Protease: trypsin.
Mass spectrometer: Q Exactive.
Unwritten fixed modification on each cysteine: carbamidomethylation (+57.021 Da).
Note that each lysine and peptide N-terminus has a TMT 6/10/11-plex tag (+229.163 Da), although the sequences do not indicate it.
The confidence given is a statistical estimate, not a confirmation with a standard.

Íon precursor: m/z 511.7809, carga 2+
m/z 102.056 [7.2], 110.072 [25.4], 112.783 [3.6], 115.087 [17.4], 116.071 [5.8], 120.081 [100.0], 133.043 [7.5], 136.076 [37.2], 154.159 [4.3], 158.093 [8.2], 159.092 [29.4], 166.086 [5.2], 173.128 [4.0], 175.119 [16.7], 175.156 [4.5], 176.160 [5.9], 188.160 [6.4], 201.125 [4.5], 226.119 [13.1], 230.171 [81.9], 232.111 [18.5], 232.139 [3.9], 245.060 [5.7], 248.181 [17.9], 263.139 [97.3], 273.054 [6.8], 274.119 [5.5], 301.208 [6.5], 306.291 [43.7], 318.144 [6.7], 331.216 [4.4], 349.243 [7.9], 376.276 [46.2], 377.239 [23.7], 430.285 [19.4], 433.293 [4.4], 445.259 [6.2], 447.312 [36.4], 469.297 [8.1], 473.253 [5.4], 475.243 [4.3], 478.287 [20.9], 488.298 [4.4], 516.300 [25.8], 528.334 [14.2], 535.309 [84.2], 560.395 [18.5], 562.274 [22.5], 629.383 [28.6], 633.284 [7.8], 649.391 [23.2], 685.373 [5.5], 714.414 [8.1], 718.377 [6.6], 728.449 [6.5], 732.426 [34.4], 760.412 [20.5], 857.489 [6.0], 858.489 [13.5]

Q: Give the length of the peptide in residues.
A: It has 7 residues.

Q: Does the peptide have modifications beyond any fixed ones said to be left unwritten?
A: No reportable modification.

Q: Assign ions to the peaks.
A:
mz,ion
166.09,y1 +F
263.14,y2 +P
377.24,b1 +F
478.29,b2 +T
535.31,b3 +G
760.41,b5 +PQ
349.24,a1
732.43,a5
120.08,immonium F
230.17,whole tag

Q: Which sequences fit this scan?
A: FTGPQPF 95%

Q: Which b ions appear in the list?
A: b1, b2, b3 and b5.

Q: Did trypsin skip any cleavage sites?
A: Zero missed sites.

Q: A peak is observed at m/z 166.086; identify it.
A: The peak at m/z 166.086 belongs to y1, i.e. the last residue (F), charge 1+.

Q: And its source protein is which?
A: Thrombospondin 1 (THBS1, A0ABI7YQD1), residues 624 to 630.